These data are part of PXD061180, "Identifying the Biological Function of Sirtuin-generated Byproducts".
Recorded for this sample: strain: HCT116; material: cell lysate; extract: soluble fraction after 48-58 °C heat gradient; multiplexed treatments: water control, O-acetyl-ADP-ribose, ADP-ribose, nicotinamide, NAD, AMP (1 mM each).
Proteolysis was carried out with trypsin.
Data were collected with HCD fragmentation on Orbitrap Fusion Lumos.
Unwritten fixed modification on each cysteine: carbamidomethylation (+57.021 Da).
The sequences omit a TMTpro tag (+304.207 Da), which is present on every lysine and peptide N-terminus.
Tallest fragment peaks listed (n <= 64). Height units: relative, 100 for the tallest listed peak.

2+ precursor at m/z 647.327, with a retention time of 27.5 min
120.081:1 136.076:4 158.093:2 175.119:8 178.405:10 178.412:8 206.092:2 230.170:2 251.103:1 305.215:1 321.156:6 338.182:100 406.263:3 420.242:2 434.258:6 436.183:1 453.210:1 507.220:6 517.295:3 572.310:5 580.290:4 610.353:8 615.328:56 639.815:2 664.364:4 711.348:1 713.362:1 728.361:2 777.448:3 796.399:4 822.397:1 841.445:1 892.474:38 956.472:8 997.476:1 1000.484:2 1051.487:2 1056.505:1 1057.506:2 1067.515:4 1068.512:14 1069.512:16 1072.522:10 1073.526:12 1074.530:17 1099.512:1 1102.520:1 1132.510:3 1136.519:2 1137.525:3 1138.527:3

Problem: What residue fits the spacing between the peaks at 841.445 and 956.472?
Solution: The two peaks differ by 115.027; this matches aspartate (D), residue mass 115.027.

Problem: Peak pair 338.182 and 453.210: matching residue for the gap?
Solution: gap=115.028; residue=aspartate (D); residue mass=115.027

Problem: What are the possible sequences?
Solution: EM[Oxidation]FLDYR, probability 0.99

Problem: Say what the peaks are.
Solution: 120.081 (imm(F)); 136.076 (imm(Y)); 158.093 (y1-NH3); 175.119 (y1); 305.215 (cleaved tag); 321.156 (y2-NH3); 338.182 (y2); 406.263 (a1); 434.258 (b1); 436.183 (y3-NH3); 453.210 (y3); 517.295 (b2-CH4SO); 615.328 (prec-CH4SO^2+); 664.364 (b3-CH4SO); 713.362 (y5); 728.361 (b3); 777.448 (b4-CH4SO); 796.399 (y6-CH4SO); 841.445 (b4); 892.474 (b5-CH4SO); 956.472 (b5)

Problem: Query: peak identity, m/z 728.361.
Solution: The peak at m/z 728.361 comes from b3, that is, the first 3 residues (EMF), charge 1+.

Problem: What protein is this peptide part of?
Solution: ADP-ribosylation factor-like protein 2-binding protein (ARL2BP, Q9Y2Y0), residues 123 to 129.

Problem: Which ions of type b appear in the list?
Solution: b1, b3, b4 and b5.